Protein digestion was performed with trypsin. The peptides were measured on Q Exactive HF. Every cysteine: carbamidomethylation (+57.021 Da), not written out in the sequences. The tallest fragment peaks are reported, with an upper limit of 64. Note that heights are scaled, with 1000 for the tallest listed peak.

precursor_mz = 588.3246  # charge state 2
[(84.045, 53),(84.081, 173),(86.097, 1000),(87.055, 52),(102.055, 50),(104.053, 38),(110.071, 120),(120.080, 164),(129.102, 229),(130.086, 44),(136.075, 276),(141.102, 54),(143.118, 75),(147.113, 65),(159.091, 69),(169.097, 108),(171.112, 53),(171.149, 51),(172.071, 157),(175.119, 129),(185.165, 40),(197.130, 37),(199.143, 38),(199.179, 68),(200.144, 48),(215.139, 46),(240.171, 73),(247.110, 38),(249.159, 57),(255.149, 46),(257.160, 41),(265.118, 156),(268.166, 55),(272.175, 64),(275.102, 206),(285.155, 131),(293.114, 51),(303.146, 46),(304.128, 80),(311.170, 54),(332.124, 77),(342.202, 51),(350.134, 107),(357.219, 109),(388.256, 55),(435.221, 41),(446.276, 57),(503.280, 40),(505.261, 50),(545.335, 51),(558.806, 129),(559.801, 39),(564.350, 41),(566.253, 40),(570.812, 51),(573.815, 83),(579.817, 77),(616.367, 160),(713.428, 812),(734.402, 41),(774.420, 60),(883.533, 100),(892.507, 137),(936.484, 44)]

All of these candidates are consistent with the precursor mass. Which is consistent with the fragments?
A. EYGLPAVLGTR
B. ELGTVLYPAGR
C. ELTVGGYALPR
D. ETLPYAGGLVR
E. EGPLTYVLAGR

EYGLPAVLGTR, option A. The b and y ions that match come to 9 for A, 1 for B, 2 for C, 1 for D and 1 for E.

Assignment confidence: 0.99
Annotated peaks: 175.119 (y1); 446.276 (y4); 545.335 (y5); 616.367 (y6); 713.428 (y7); 357.219 (y7(2+)); 883.533 (y9); 293.114 (b2); 350.134 (b3); 275.102 (b2-18); 332.124 (b3-18); 102.055 (a1); 265.118 (a2); 579.817 (parent-17(2+)); 141.102 (internal PA-28); 143.118 (internal GL-28); 169.097 (internal PA); 171.112 (internal GL); 268.166 (internal GLP); 84.045 (immonium E-18); 86.097 (immonium L/I); 136.075 (immonium Y)
Likely also present: NGIYIIDLQK (2+), giving 147.113 (y1); 172.071 (b2); 285.155 (b3); 388.256 (y3); 503.280 (y4); 892.507 (y7)